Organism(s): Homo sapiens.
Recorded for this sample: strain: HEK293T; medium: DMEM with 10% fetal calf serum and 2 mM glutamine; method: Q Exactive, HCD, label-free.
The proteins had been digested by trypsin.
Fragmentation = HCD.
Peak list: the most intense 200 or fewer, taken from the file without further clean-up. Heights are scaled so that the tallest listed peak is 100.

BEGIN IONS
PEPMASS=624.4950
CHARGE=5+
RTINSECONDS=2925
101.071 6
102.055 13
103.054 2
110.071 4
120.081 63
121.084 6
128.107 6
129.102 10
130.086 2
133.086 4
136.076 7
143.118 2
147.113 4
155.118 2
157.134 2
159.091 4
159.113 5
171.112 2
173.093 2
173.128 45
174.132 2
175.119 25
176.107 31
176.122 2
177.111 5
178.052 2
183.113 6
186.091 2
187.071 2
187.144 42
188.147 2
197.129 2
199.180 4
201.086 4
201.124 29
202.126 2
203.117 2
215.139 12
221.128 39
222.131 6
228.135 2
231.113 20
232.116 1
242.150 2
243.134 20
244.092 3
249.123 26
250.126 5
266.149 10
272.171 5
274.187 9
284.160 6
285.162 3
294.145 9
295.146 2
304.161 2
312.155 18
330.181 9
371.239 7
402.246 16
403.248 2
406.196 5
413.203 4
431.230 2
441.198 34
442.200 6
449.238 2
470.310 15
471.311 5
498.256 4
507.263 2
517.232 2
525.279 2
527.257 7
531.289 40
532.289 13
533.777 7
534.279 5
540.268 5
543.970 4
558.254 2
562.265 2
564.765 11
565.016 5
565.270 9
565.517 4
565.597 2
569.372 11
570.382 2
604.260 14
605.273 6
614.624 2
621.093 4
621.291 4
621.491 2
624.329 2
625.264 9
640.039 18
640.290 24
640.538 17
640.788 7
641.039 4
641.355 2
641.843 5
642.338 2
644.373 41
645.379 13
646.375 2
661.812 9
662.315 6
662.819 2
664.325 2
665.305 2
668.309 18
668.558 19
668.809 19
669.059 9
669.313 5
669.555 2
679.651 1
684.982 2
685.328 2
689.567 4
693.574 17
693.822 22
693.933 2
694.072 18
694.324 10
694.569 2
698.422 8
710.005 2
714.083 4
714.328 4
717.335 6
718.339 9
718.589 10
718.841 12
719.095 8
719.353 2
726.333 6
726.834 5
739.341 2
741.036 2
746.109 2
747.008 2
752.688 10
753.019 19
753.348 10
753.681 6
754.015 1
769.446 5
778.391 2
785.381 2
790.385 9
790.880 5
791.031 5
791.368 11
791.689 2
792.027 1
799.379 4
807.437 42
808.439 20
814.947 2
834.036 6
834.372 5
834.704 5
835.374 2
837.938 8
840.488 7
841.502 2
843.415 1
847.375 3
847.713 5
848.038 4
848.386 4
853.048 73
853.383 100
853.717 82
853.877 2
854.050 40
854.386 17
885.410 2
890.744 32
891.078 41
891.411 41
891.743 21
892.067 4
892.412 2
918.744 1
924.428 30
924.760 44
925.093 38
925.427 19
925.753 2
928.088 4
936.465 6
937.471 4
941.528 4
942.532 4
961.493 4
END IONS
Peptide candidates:
#1 FTVTIGEDEREFDKENEVFRDWNSR, probability 99%
Calculated mass: 3117.4428 Da
Bonds covered: 15 of 24
Observed mass: 3117.439 Da
Fragment annotation: 102.055 -> Imm-E, 120.081 -> Imm-F, 121.084 -> Imm-F iso1, 159.091 -> Imm-W, 175.119 -> y(1), 176.122 -> y(1) iso1, 221.128 -> a(2), 222.131 -> a(2) iso1, 231.113 -> b(2)-H2O, 232.116 -> b(2)-H2O iso1, 249.123 -> b(2), 250.126 -> b(2) iso1, 330.181 -> b(3)-H2O, 431.230 -> b(4)-H2O, 449.238 -> b(4), 527.257 -> y(12) 3+, 532.289 -> EVFR internal, 540.268 -> y(8) 2+, 562.265 -> y(4), 565.597 -> y(13) 3+, 614.624 -> y(14) 3+, 621.093 -> parent-NH3 5+, 621.291 -> parent-NH3 5+ iso1, 621.491 -> parent-NH3 5+ iso2, 661.812 -> y(10) 2+, 662.315 -> y(10) 2+ iso1, 662.819 -> y(10) 2+ iso2, 717.335 -> y(11)-H2O 2+, 726.333 -> y(11) 2+, 726.834 -> y(11) 2+ iso1, 752.688 -> y(17) 3+, 753.019 -> y(17) 3+ iso1, 753.348 -> y(17) 3+ iso2, 753.681 -> y(17) 3+ iso3, 790.385 -> y(12) 2+, 790.880 -> y(12) 2+ iso1, 791.031 -> y(18) 3+, 791.368 -> y(18) 3+ iso1, 834.036 -> y(19) 3+, 834.372 -> y(19) 3+ iso1, 834.704 -> y(19) 3+ iso2, 853.048 -> y(20) 3+, 853.383 -> y(20) 3+ iso1, 853.717 -> y(20) 3+ iso2, 854.050 -> y(20) 3+ iso3, 890.744 -> y(21) 3+, 891.078 -> y(21) 3+ iso1, 891.411 -> y(21) 3+ iso2, 891.743 -> y(21) 3+ iso3, 924.428 -> y(22) 3+, 924.760 -> y(22) 3+ iso1, 925.093 -> y(22) 3+ iso2, 925.427 -> y(22) 3+ iso3